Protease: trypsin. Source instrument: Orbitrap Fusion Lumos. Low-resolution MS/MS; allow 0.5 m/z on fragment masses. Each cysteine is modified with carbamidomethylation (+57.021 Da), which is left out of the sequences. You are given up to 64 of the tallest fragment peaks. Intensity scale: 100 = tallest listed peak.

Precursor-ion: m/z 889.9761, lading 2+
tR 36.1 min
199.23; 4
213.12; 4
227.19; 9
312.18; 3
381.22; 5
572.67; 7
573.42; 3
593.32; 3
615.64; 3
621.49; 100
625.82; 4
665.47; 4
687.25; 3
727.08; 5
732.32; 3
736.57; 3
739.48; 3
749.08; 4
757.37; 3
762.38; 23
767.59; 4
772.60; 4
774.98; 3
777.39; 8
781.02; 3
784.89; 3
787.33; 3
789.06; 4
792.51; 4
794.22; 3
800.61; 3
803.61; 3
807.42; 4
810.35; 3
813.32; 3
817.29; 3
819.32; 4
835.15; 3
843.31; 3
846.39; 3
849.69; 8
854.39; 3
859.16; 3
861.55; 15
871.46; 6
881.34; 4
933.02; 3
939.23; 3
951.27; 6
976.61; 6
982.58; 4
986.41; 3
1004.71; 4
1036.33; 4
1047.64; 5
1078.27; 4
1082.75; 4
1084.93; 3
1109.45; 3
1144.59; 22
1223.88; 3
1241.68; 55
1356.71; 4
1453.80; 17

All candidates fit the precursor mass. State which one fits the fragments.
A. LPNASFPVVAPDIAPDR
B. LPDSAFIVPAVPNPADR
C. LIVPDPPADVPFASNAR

Candidate C: LIVPDPPADVPFASNAR. Ion types: b and y; matched: 3 for A, 5 for B and 16 for C.

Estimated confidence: 0.99
Assignments: y12++ = 621.49, y12 = 1241.68, y7 = 762.38, y11 = 1144.59, y14 = 1453.80, y8 = 861.55, b2 = 227.19, y15++ = 777.39, y9 = 976.61, y10 = 1047.64, a2 = 199.23, y6 = 665.47, y13 = 1356.71, b8 = 803.61